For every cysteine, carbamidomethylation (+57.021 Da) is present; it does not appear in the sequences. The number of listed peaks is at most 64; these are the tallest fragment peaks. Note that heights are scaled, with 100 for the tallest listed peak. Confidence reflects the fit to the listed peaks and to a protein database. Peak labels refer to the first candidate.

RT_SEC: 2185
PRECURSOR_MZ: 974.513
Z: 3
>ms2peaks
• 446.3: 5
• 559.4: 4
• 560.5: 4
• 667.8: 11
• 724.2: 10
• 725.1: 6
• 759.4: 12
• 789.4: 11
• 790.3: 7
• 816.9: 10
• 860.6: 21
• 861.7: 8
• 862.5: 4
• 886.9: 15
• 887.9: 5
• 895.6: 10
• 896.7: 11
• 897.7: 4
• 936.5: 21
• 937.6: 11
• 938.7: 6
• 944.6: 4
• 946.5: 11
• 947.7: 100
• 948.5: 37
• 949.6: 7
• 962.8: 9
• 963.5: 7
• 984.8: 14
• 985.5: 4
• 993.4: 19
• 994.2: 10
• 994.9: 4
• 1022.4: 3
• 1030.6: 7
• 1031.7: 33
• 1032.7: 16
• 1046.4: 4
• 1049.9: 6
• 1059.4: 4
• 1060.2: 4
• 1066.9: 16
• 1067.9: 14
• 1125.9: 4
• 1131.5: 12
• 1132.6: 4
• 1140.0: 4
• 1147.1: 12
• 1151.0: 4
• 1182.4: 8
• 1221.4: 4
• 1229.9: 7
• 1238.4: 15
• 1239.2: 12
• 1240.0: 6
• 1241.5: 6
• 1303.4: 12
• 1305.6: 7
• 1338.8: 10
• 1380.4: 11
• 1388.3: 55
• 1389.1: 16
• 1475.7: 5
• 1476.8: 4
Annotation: 446.3 (y_4) | 559.4 (y_5) | 667.8 (b_13^2) | 724.2 (b_14^2 or b_7) | 759.4 (b_15^2) | 789.4 (y_7) | 790.3 (y_7 iso1) | 816.9 (b_16^2) | 860.6 (y_8 or b_17^2) | 886.9 (b_18-18^2) | 936.5 (b_9) | 937.6 (b_9 iso1) | 946.5 (b_19^2) | 993.4 (y_20^2) | 1030.6 (y_10) | 1031.7 (b_21^2) | 1049.9 (y_21^2) | 1066.9 (b_22^2) | 1131.5 (y_11 or b_23^2) | 1238.4 (b_25^2) | 1303.4 (b_26^2) | 1338.8 (b_27^2) | 1388.3 (b_28^2) | 1475.7 (y_15) | 1476.8 (y_15 iso1)
Call: NAVRPGEVLPN[+0.9840]GQIADSATGIAETLEAVK
Confidence: 80%
Other candidates: NAVRPGEVLPNGQ[+0.9840]IADSATGIAETLEAVK (10%)
The site of the modification is ambiguous.

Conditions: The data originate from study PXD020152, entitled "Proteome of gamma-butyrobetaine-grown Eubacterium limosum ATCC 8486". Origin (species): Eubacterium limosum. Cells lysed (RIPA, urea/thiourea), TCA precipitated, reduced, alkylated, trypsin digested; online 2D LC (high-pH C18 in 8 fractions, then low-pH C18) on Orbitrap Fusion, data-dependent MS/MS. Sample details: strain: ATCC 8486; genome: CP019962.1; material: cells; treatment: gamma-butyrobetaine as growth substrate; dose: 50 mM; medium: defined anaerobic low salt medium. The digestion used trypsin. The instrument used was Orbitrap Fusion. MS2 resolution: low (0.5 m/z tolerance).